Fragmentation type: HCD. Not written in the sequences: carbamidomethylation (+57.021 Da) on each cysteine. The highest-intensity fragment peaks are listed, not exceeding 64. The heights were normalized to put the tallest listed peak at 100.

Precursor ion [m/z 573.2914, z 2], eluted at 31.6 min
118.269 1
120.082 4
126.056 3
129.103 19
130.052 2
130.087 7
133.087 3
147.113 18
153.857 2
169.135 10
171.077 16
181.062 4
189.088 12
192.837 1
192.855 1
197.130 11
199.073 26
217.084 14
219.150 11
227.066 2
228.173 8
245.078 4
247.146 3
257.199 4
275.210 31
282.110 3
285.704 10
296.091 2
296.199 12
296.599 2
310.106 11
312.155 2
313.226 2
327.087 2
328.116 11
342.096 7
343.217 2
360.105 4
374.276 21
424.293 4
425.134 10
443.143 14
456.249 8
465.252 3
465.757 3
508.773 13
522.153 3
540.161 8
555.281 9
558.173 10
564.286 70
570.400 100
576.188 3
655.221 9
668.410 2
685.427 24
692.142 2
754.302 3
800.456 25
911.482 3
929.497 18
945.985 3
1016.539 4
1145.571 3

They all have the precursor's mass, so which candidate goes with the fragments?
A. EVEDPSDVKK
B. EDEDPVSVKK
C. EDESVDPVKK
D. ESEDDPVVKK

The peptide is ESEDDPVVKK (D). The counts of b and y ions that match are 5 for A, 6 for B, 8 for C and 14 for D.

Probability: 99%
Ions assigned: {"129.103": "y1-H2O", "130.087": "y1-NH3", "147.113": "y1", "169.135": "int PV-CO", "189.088": "a2", "197.130": "int PV", "199.073": "b2-H2O", "217.084": "b2", "227.066": "int ED-H2O", "228.173": "int VK", "245.078": "int ED", "257.199": "y2-H2O", "275.210": "y2", "285.704": "y5(2+)", "296.199": "int PVV", "312.155": "int DPV", "328.116": "b3-H2O", "342.096": "int EDD-H2O", "343.217": "y6(2+)", "360.105": "int EDD", "374.276": "y3", "424.293": "int PVVK", "443.143": "b4-H2O", "456.249": "y8-H2O(2+)", "465.252": "y8(2+)", "465.757": "y8(2+) 13C", "508.773": "y9(2+)", "558.173": "b5-H2O", "564.286": "precursor-H2O(2+)", "570.400": "y5", "576.188": "b5", "655.221": "b6-H2O", "668.410": "y6-NH3", "685.427": "y6", "754.302": "b7-H2O", "800.456": "y7", "911.482": "y8-H2O", "929.497": "y8", "1016.539": "y9", "1145.571": "precursor"}